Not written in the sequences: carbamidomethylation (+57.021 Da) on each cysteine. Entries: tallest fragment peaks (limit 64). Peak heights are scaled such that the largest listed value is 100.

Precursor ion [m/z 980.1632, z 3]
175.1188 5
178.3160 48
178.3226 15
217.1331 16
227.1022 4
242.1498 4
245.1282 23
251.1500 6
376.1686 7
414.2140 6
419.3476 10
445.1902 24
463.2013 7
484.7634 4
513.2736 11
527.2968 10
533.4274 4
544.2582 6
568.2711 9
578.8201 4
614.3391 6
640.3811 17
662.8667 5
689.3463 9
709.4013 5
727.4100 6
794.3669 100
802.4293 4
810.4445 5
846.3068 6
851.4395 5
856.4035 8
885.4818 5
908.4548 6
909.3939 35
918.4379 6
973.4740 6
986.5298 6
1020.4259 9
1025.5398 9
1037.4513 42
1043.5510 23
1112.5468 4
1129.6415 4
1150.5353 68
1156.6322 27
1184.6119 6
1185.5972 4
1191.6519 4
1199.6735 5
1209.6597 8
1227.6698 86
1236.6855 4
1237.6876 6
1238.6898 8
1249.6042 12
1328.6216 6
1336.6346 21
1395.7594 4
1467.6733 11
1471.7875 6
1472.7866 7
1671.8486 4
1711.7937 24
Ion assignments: 175.1188 (y1), 217.1331 (internal PF-CO), 227.1022 (internal PE), 242.1498 (internal IQ), 245.1282 (internal PF), 251.1500 (b2), 376.1686 (internal PFM), 414.2140 (b3), 463.2013 (internal PFMS), 484.7634 (b9-H2O(2+)), 513.2736 (b10-H2O(2+)), 527.2968 (b4), 568.2711 (y4), 578.8201 (b11(2+)), 614.3391 (b12(2+)), 640.3811 (b5), 662.8667 (b13(2+)), 709.4013 (b6-H2O), 727.4100 (b6), 794.3669 (y6), 810.4445 (b7-H2O), 856.4035 (y14(2+)), 885.4818 (b8), 909.3939 (y7), 986.5298 (b9), 1020.4259 (y8-NH3), 1025.5398 (b10-H2O), 1037.4513 (y8), 1043.5510 (b10), 1150.5353 (y9), 1156.6322 (b11), 1199.6735 (a12), 1209.6597 (b12-H2O), 1227.6698 (b12), 1249.6042 (y10), 1336.6346 (y11), 1467.6733 (y12), 1471.7875 (b14), 1472.7866 (b14 13C), 1671.8486 (b16-H2O), 1711.7937 (y14)
Putative peptide: HLYLLSTGTGLAPFMSVIQDPETYER (99%)
Formula: C133H204N32O41S; Calculated mass: 2937.4582 Da; Mass error: +3.2 ppm; Precursor neutral mass: 2937.468 Da; Residues whose order the peaks leave open: H1-L2, T7-G8, P21-E22, T23-E25

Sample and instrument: Sample details: organism: Homo sapiens; method: Orbitrap Fusion Lumos, trypsin digest, EThcD. Protease used: trypsin. How were the ions fragmented? By HCD.